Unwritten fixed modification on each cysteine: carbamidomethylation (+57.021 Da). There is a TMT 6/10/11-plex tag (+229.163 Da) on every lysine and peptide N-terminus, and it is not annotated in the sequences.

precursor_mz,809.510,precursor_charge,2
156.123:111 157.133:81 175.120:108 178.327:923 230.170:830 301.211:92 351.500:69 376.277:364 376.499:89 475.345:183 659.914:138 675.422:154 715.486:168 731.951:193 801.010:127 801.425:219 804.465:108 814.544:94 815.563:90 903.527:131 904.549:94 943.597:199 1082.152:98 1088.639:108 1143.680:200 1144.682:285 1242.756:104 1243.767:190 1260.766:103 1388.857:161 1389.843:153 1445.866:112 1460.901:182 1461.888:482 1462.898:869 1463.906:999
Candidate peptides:
* AGKVEAEVK [0.99]
Modifications: only the fixed ones
Formula: C64[13C]12H131N14[15N]3O20
Explained intensity: 34%
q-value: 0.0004
Source protein: Structural maintenance of chromosomes protein 4 (SMC4, Q9NTJ3)
Location: 877-885
Protein's organism: Homo sapiens
Stretches of unproven order: G2-K3, A6-E7
Assignments:
| m/z | ion |
|---|---|
| 230.170 | whole tag |
| 301.211 | b1 |
| 376.277 | y1 |
| 475.345 | y2 |
| 675.422 | y4 |
| 715.486 | b3 |
| 801.010 | precursor-NH3^2+ |
| 804.465 | y5 |
| 814.544 | b4 |
| 903.527 | y6 |
| 943.597 | b5 |
| 1143.680 | b7 |
| 1242.756 | b8 |
| 1243.767 | y7-NH3 |

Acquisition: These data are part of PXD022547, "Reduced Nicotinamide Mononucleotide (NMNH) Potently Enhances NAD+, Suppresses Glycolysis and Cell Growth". In terms of species, the sample is from Homo sapiens. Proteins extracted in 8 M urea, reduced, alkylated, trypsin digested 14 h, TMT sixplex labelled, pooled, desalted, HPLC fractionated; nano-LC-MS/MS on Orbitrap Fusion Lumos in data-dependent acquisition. The digestion used trypsin. Instrument and fragmentation method: Orbitrap Fusion Lumos, HCD.